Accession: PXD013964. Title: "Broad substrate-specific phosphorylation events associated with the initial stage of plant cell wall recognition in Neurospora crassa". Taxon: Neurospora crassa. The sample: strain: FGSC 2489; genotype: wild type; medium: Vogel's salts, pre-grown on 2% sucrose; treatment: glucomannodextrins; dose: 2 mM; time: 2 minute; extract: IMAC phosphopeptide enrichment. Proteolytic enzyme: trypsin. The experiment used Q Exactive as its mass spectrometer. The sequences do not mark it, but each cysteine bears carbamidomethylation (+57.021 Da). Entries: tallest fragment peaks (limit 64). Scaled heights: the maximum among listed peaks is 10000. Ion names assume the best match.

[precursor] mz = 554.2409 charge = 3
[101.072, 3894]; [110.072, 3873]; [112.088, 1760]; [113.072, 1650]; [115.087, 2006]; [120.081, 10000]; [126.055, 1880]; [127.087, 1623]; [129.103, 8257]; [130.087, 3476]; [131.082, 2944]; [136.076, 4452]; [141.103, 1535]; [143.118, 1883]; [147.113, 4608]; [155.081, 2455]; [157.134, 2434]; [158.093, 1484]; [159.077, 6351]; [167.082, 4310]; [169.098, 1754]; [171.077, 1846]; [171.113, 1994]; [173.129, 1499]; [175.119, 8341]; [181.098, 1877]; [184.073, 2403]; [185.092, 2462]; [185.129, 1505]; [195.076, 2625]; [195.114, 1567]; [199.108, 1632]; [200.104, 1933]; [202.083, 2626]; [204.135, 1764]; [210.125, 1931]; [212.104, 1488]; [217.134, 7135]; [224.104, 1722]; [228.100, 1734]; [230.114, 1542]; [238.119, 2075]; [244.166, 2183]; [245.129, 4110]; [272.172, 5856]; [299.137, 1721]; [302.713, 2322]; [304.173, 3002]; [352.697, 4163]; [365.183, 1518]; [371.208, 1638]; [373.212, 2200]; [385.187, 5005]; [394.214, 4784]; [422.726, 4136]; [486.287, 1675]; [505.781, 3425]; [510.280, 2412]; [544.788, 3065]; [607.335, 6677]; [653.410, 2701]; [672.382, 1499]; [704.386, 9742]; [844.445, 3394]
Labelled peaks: 175.119: y1; 272.172: y2; 510.280: y4; 607.335: y5; 304.173: y5²⁺; 704.386: y6; 352.697: y6²⁺; 159.077: b2; 158.093: y1-NH3; 394.214: y7-H3PO4²⁺; 844.445: y8-H3PO4; 422.726: y8-H3PO4²⁺; 544.788: y10-H3PO4²⁺; 228.100: b3-H2O; 131.082: a2; 171.113: internal TP-CO; 181.098: internal TP-H2O; 184.073: internal SN-H2O; 195.114: internal PP; 199.108: internal TP; 202.083: internal SN; 217.134: internal PF-CO; 245.129: internal PF; 110.072: Imm-H; 112.088: Imm-R-NH3; 120.081: Imm-F
Best match: TGSNDPFGT[+79.9663]PPHTPR
Estimated confidence: very strong, 99%
Alternatives: none found
PTMs: phosphorylation on T9
Molecular formula: C68H102N21O26P
Calculated monoisotopic mass: 1659.7042 Da
Precursor mass error: -2.0 ppm
Share of listed intensity explained: 53%
Bonds covered: 6 of 14
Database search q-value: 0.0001
Source protein: Regulator of G protein signaling superfamily (NCU03153, Q7SEX8)
Position in protein: 192-206
Precursor neutral mass: 1659.701 Da
Order not shown by the fragments: T1-G2, S3-T9, H12-T13